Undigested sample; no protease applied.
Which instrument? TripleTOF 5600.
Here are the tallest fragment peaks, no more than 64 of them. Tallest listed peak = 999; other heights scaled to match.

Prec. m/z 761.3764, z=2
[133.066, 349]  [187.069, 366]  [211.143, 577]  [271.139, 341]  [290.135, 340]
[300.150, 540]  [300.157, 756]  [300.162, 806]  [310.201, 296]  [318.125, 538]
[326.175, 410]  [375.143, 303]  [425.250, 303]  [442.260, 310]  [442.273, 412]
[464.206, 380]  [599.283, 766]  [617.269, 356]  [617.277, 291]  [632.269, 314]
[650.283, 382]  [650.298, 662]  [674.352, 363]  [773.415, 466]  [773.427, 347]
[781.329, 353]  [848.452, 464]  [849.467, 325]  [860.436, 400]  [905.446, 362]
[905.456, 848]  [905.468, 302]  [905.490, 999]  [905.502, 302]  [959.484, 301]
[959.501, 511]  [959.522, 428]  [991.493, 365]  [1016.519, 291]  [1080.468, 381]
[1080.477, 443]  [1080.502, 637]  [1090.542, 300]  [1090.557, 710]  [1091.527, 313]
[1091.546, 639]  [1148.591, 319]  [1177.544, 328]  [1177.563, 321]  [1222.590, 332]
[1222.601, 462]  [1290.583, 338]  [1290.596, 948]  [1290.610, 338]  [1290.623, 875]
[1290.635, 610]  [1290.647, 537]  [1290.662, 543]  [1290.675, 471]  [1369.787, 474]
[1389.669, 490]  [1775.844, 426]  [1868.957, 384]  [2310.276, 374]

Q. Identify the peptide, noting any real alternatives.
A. {"GEIMWGYKDPLVN": "99%"}

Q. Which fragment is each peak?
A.
133.066 y(1)
442.260 y(4)
848.452 y(7)
905.468 y(8)
1091.546 y(9)
1222.590 y(10)
187.069 b(2)
300.157 b(3)
617.277 b(5)
1080.477 b(9)
1177.544 b(10)
1290.623 b(11)
1389.669 b(12)
425.250 y(4)-NH3
599.283 b(5)-H2O
326.175 internal-DPL
375.143 internal-MWG
464.206 internal-GYKD
849.467 y(7) iso1

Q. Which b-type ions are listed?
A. b2, b3, b5, b9, b10, b11 and b12.

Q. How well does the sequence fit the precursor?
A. By calculation the m/z is 761.3740, which means an error of +3.2 ppm.

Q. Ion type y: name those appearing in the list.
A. y1, y4, y7, y8, y9 and y10.